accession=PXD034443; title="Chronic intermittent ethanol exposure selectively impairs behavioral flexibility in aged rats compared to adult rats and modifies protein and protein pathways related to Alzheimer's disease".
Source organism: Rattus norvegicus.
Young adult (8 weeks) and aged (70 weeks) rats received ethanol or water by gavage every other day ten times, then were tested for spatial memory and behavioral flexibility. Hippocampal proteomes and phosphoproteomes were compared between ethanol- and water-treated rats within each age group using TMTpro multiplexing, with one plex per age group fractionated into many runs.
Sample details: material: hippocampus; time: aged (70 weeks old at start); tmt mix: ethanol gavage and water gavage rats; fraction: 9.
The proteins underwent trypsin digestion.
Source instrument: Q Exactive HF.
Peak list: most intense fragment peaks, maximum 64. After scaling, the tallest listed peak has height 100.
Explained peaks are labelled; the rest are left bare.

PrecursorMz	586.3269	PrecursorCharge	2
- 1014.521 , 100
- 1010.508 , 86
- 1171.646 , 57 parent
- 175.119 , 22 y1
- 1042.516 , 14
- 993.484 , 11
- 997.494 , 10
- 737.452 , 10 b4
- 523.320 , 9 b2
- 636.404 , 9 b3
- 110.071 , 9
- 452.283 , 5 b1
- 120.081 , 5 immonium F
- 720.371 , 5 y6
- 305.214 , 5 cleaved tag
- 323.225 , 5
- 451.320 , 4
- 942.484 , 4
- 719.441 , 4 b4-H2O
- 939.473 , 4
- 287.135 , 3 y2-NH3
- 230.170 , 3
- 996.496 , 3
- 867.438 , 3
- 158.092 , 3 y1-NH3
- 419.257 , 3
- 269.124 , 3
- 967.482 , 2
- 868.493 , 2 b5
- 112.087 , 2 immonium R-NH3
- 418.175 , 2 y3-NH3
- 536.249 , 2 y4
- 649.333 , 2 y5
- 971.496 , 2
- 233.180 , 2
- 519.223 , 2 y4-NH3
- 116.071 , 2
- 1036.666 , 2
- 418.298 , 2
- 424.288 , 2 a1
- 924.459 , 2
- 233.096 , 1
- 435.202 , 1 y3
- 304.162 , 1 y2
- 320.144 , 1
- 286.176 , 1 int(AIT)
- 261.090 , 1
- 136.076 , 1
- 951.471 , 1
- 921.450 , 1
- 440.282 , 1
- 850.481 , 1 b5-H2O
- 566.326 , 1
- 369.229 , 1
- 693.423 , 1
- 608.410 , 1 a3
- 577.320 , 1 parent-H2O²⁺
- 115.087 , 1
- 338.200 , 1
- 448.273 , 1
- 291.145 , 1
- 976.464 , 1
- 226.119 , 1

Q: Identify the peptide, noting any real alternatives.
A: [+304.2071]-FAITMER
Confidence in the match: 0.99

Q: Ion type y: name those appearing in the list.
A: y1, y2, y3, y4, y5 and y6.

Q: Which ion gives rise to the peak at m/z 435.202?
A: m/z 435.202: y3, the last 3 residues (MER), charge 1+.

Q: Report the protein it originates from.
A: Succinate--CoA ligase [ADP-forming] subunit beta, mitochondrial (Sucla2, A0A8I6A1U8), residues 171 to 177 (other genes whose proteins hold it: 1).

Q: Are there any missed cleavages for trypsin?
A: No site was missed.